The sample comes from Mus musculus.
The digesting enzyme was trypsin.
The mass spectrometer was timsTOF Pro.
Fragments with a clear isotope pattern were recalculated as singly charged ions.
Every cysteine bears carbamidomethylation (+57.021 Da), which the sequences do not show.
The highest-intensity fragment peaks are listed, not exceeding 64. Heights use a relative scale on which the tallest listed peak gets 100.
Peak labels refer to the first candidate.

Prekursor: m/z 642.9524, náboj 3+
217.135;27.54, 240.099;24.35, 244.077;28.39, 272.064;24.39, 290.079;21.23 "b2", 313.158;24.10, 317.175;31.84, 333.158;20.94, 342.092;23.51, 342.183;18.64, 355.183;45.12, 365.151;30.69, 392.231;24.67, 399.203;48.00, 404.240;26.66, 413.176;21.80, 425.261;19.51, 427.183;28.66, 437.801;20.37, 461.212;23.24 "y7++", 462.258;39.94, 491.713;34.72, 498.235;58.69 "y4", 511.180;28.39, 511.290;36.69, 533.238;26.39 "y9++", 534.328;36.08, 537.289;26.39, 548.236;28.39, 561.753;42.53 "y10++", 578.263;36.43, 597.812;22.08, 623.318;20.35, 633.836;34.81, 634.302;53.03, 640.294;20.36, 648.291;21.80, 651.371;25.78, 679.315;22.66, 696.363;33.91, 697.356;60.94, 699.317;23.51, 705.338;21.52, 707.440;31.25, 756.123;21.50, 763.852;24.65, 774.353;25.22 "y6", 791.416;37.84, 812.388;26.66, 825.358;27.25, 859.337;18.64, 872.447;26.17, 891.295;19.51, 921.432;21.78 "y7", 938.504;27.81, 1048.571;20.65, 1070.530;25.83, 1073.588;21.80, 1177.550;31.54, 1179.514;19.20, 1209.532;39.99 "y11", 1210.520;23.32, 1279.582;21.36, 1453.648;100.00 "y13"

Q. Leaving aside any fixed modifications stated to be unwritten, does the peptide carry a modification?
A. No, none.

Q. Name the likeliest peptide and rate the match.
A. ECLAPFSGGSFFEHEGR (99%)

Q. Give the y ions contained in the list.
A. y4, y6, y7, y9, y10, y11 and y13.

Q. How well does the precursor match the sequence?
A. That is an error of -0.7 ppm, since the calculated m/z is 642.9528.